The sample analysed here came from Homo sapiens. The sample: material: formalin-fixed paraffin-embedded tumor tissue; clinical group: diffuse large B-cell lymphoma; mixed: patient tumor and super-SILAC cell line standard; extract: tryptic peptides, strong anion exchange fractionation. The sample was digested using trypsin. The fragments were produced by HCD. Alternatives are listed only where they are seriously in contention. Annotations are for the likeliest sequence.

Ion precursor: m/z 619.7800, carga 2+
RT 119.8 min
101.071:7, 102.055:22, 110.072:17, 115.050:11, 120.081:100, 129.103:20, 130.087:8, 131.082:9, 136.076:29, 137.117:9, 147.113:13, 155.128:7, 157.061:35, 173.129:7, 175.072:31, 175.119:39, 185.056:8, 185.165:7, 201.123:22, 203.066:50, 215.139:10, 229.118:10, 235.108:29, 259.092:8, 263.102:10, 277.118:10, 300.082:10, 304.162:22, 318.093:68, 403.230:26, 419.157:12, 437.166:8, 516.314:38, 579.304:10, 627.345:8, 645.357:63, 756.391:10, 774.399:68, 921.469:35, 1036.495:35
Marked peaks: y1 = 175.119 | y2 = 304.162 | y3 = 403.230 | y4 = 516.314 | y5 = 645.357 | y6 = 774.399 | y7 = 921.469 | y8 = 1036.495 | b2 = 203.066 | b3 = 318.093 | y5-H2O = 627.345 | y6-H2O = 756.391 | b2-H2O = 185.056 | b3-H2O = 300.082 | a2 = 175.072 | internal-VE-CO = 201.123 | internal-VE = 229.118 | internal-DF-CO = 235.108 | internal-EE = 259.092 | internal-DF = 263.102 | internal-FE = 277.118 | immonium E = 102.055 | immonium F = 120.081
Sequence: SN(+0.98)DFEELVER - confident
Mods: deamidation on N2
Intensity explained: 77%
Bonds covered: 8 of 9
Source protein: Interferon regulatory factor 4 (IRF4, Q15306)
Residues: 104-113
Neutral mass: 1237.545 Da